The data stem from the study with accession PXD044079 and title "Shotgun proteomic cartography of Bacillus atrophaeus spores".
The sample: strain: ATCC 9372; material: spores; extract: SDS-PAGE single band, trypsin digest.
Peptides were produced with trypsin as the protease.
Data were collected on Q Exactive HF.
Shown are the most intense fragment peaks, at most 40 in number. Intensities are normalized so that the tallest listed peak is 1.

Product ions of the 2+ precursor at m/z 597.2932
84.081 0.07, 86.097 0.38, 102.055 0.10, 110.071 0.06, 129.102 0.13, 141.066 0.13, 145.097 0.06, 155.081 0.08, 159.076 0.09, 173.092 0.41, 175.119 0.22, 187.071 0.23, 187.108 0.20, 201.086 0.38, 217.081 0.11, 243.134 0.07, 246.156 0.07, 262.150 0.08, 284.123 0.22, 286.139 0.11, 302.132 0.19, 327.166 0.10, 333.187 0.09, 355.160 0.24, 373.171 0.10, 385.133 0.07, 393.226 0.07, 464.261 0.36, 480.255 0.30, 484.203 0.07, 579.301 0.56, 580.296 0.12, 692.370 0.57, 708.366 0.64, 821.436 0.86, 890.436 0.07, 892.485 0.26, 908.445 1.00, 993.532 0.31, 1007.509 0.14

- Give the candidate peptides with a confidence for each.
  ADVSELDAFAR (99%)

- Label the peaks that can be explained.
  * 175.119 = y1 +R
* 246.156 = y2 +A
* 393.226 = y3 +F
* 464.261 = y4 +A
* 692.370 = y6 +LD
* 908.445 = y8 +SE
* 1007.509 = y9 +V
* 187.071 = b2 +AD
* 286.139 = b3 +V
* 373.171 = b4 +S
* 890.436 = y8-H2O
* 355.160 = b4-H2O
* 484.203 = b5-H2O
* 159.076 = a2
* 86.097 = immonium L/I
* 102.055 = immonium E
Likely co-fragmented peptide: AETALEVFASR, 2+, precursor 597.31. Ions: b2 201.086, y2 262.150, b3 302.132, y3 333.187, y4 480.255, y6 708.366, y8 892.485, y9 993.532